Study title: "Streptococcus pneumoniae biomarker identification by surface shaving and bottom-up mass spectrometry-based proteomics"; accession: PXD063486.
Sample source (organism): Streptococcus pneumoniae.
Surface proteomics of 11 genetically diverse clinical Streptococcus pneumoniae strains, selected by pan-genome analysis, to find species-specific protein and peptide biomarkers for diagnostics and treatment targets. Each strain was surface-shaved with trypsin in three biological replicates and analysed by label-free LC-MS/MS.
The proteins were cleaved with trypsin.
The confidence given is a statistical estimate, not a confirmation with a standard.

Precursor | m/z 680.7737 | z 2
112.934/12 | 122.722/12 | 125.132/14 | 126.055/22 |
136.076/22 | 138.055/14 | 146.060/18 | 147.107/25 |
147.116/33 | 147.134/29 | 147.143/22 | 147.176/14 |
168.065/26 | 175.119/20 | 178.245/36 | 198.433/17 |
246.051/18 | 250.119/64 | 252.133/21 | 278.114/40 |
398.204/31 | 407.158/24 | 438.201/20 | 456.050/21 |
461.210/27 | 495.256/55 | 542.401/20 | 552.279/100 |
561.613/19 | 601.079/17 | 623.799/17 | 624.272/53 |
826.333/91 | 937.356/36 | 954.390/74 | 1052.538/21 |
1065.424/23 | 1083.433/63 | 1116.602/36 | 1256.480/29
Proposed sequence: NYEQSDYGNDR [firm]
Mods: none
Chemical formula: C55H77N17O24
Calculated mass: 1359.5327 Da
Share of listed intensity explained: 43%
Backbone bonds with an ion: 6 of 10
Interpreted peaks: 136.08 Y immonium, 175.12 y1, 250.12 a2, 278.11 b2, 407.16 b3, 461.21 y4, 624.27 y5, 826.33 y7, 937.36 y8-17, 954.39 y8, 1065.42 y9-18, 1083.43 y9